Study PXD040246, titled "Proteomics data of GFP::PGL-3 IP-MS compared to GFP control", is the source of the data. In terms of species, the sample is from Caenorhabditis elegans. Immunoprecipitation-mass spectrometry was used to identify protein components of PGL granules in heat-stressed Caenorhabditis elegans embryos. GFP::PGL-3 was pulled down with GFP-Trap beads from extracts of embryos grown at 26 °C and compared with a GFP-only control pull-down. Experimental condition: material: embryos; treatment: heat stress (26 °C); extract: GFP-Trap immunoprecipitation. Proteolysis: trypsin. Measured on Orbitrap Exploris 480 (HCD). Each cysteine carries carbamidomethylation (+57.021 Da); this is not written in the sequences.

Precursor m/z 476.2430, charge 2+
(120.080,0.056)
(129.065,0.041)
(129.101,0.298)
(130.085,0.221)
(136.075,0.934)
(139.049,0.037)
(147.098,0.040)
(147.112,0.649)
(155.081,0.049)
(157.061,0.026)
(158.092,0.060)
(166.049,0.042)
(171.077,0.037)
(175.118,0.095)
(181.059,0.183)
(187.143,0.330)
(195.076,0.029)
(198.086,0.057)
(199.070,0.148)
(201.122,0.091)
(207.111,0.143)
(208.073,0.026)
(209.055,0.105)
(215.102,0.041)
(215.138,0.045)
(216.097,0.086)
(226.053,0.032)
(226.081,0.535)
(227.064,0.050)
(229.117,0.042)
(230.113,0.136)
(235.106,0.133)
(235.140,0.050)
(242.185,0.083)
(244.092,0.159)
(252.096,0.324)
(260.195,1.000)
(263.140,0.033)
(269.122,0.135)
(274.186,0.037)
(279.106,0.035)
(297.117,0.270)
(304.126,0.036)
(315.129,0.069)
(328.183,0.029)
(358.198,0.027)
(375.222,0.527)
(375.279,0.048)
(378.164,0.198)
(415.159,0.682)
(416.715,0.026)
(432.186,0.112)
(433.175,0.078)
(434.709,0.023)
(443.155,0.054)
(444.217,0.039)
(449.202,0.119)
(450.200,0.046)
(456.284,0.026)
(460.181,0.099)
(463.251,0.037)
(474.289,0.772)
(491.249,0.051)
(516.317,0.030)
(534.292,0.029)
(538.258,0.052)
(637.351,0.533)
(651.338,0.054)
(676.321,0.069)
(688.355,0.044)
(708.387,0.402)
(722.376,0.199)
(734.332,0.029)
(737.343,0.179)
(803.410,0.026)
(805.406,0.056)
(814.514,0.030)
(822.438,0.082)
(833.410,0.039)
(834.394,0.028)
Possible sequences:
  ENAYVDIK, probability 99%
Modified residues: none | Chemical formula: C42H66N10O15 | Calculated monoisotopic mass: 950.4709 Da | Mass error: +0.6 ppm | Share of listed intensity explained: 65% | Backbone bonds with an ion: 7 of 7 | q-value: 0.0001 | Protein match: Abhydrolase domain-containing protein lid-1 (lid-1, O02218) | Residues the ladder does not order: none
Ions assigned:
- 260.195: y2
- 136.075: imm. Y
- 474.289: y4
- 147.112: y1
- 226.081: b2-H2O
- 637.351: y5
- 375.222: y3
- 708.387: y6
- 129.101: y1-H2O
- 297.117: b3-H2O
- 130.085: y1-NH3
- 378.164: internal-YVD
- 244.092: b2
- 207.111: internal-AY-CO
- 235.106: internal-AY
- 449.202: internal-AYVD
- 460.181: b4-H2O
- 201.122: internal-DI-CO
- 216.097: a2
- 242.185: y2-H2O
- 822.438: y7
- 315.129: b3
- 805.406: y7-NH3
- 491.249: internal-YVDI
- 227.064: b2-NH3
- 229.117: internal-DI
- 215.102: internal-VD
- 328.183: internal-VDI
- 358.198: y3-NH3
- 456.284: y4-H2O